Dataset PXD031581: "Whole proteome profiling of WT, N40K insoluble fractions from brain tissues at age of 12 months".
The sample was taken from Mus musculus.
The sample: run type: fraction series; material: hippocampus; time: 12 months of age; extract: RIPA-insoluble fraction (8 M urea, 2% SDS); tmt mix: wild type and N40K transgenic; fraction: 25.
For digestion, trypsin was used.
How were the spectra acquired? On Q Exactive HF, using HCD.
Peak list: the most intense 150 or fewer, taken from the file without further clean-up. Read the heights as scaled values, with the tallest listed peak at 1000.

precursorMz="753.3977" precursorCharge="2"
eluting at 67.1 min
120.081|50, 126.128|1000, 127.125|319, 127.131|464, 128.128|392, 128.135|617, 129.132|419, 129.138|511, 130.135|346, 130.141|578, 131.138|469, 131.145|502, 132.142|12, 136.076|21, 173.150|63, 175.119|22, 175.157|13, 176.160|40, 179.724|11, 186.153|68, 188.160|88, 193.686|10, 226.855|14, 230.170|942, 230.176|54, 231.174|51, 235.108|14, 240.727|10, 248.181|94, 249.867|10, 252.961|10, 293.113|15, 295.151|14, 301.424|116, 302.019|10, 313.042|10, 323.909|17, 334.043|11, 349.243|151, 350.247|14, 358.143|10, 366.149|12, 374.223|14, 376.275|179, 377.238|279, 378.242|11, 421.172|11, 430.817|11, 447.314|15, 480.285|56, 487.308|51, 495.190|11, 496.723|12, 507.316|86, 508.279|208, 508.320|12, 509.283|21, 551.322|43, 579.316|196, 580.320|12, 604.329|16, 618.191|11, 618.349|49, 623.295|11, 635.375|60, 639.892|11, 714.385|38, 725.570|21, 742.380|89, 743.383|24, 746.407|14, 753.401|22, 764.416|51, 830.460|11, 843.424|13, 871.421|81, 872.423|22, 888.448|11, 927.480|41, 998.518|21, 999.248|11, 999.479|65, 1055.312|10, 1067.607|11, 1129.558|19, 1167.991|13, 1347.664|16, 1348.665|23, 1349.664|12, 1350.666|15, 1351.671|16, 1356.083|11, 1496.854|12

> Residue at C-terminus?
Lysine [K].

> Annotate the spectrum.
376.275,y1
507.316,y2
635.375,y3
764.416,y4
927.480,y5
998.518,y6
1129.558,y7
377.238,b1
508.279,b2
579.316,b3
742.380,b4
871.421,b5
999.479,b6
618.349,y3-NH3
746.407,y4-H2O
349.243,a1
480.285,a2
551.322,a3
714.385,a4
843.424,a5
753.401,p^2
235.108,internal AY
293.113,internal YE
366.149,internal MAY
421.172,internal YEQ
495.190,internal MAYE
120.081,immonium F
136.076,immonium Y
230.170,tag ion
126.128,reporter ion
127.125,reporter ion
127.131,reporter ion
128.128,reporter ion
128.135,reporter ion
129.132,reporter ion
129.138,reporter ion
130.135,reporter ion
130.141,reporter ion
131.138,reporter ion
131.145,reporter ion
132.142,reporter ion+i
231.174,tag ion+i
350.247,a1+i
378.242,b1+i
508.320,y2+i
509.283,b2+i
580.320,b3+i
743.383,b4+i
872.423,b5+i

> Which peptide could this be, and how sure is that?
1. [+229.1629]-FMAYEQMK[+229.1629] - 99%

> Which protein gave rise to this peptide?
Mitochondrial adenyl nucleotide antiporter SLC25A25 (Slc25a25, A2ASZ8), residues 261 to 268.

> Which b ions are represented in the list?
b1, b2, b3, b4, b5 and b6.

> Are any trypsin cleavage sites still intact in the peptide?
None.

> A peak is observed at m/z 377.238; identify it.
The ion b1 gives the peak at m/z 377.238; it corresponds to the first residue (F), charge 1+.